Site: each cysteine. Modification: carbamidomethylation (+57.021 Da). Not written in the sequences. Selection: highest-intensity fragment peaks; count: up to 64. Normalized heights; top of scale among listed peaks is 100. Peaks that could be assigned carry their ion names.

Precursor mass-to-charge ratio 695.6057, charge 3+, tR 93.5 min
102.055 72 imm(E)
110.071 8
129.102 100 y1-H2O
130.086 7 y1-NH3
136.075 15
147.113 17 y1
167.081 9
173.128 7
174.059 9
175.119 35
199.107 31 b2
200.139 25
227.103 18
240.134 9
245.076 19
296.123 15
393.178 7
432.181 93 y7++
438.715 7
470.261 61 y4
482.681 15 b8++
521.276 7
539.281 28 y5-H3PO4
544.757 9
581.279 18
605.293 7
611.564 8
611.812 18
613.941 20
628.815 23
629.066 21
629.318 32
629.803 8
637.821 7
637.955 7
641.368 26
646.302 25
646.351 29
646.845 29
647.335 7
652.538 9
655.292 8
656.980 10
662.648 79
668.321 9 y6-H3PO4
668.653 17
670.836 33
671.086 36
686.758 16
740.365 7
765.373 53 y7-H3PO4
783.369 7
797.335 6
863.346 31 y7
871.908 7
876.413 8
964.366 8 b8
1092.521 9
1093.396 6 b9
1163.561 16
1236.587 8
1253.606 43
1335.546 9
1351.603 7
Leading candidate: TPS[Phospho]PKEEDEEPES[Phospho]PPEK (98%)
Mods: phosphorylation on S3 and phosphorylation on S13
Formula: C81H127N19O41P2
Error: +1.9 ppm
Explained intensity: 39%
Bonds covered: 6 of 16
Source protein: Nuclear ubiquitous casein and cyclin-dependent kinase substrate 1 (NUCKS1, Q9H1E3)
Protein positions: 202-218
Observed mass: 2083.795 Da
Order not fixed by the main ion series: T1-P2, S3-D8, P11-S13, P14-E16

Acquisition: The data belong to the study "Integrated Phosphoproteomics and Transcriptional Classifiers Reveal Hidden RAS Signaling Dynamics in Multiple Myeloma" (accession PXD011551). The origin of the sample is Homo sapiens. Recorded for this sample: health: multiple myeloma; strain: AMO-1; extract: phosphopeptide enrichment (Fe3+-IMAC). Protease used: trypsin. Note that the data were acquired on Q Exactive Plus with HCD fragmentation.